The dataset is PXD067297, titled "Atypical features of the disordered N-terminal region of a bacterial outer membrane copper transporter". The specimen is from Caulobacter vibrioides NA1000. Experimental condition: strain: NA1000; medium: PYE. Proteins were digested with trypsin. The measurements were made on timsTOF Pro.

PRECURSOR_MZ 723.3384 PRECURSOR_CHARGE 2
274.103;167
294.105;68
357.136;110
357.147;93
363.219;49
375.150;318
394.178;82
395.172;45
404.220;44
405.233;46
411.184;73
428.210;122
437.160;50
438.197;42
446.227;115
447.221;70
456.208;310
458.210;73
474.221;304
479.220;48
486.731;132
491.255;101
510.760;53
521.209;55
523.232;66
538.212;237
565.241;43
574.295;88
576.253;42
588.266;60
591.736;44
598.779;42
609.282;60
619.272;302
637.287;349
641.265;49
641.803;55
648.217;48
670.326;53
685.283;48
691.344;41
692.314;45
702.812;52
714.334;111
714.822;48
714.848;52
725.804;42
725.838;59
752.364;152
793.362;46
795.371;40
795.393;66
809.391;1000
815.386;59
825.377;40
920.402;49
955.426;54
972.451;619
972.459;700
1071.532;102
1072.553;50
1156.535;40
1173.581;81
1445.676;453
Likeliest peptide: TGDTVYGFNSTAGR, secure
Chemical formula: C61H92N18O23 | Error: +2.7 ppm | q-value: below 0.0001 | Protein: Secreted protease sapA (sapA, A0A0H3C6K3) | Neutral mass: 1444.662 Da | Residues whose order the peaks leave open: T1-D3, F8-N9, T11-R14
Peak labels:
| m/z | ion |
|---|---|
| 274.103 | b3 |
| 357.136 | b4-H2O |
| 375.150 | b4 |
| 404.220 | y4 |
| 446.227 | a5 |
| 456.208 | b5-H2O |
| 474.221 | b5 |
| 486.731 | y9²⁺ |
| 491.255 | y5 |
| 588.266 | y6-NH3 |
| 619.272 | b6-H2O |
| 637.287 | b6 |
| 714.334 | parent-H2O²⁺ |
| 714.822 | parent-NH3²⁺ |
| 752.364 | y7 |
| 809.391 | y8 |
| 955.426 | b9 |
| 972.451 | y9 |
| 1071.532 | y10 |